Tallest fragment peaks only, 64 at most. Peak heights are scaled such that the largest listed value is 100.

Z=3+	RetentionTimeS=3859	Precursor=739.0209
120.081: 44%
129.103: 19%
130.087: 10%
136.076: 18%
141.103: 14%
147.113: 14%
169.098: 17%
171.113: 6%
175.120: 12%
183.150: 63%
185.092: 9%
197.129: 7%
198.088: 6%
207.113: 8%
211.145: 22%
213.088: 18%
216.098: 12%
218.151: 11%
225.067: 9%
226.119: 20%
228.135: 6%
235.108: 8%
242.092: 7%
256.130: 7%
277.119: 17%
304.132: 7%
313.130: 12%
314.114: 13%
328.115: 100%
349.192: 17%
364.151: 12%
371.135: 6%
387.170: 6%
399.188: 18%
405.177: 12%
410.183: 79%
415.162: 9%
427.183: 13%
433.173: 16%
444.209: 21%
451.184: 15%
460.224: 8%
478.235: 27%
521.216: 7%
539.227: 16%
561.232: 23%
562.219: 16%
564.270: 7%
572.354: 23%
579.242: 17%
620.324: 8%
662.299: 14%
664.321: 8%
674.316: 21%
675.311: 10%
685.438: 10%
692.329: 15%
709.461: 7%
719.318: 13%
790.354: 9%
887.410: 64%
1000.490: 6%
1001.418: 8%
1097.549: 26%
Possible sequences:
1. QSSFEIPDDVPLPAGW(ox)E(-h2o)MAK	highly likely
Modified residues: oxidation on W16 and dehydration on E17; Chemical formula: C100H147N23O32S; Monoisotopic mass: 2214.0303 Da; Precursor error: +4.8 ppm; Matched intensity: 54%; Protein match: Transcriptional coactivator YAP1 (YAP1, P46937); Position in protein: 162-181; Organism: Homo sapiens
Fragment assignments: int PDD (328.115) | y8 (887.410) | imm(F) (120.081) | y10 (1097.549) | b5-H2O (561.232) | y8²⁺ (444.209) | b6-H2O (674.316) | int PAG (226.119) | y1-H2O (129.103) | y3 (349.192) | b5 (579.242) | b5-NH3 (562.219) | b4-NH3 (433.173) | int PAGW(ox)E(-h2o) (539.227) | int SSFE (451.184) | b6 (692.329) | y1 (147.113) | y5 (662.299) | y6 (719.318) | int PDDV (427.183) | int SFE (364.151) | b2 (216.098) | y2 (218.151) | y1-NH3 (130.087) | y7 (790.354) | b9-H2O (1001.418) | y4 (460.224) | y9 (1000.490) | int GW(ox)E(-h2o) (371.135) | b2-H2O (198.088) | y7-NH3²⁺ (387.170)

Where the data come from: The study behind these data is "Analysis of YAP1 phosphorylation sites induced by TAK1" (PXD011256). Species sampled: Homo sapiens. Experimental condition: strain: HEK293T; material: cells; genotype: Flag-YAP with HA-TAK1 overexpression; extract: anti-Flag immunoprecipitate (YAP). Proteins were proteolysed with trypsin. Mass spectrometer LTQ Orbitrap Elite, fragmentation HCD.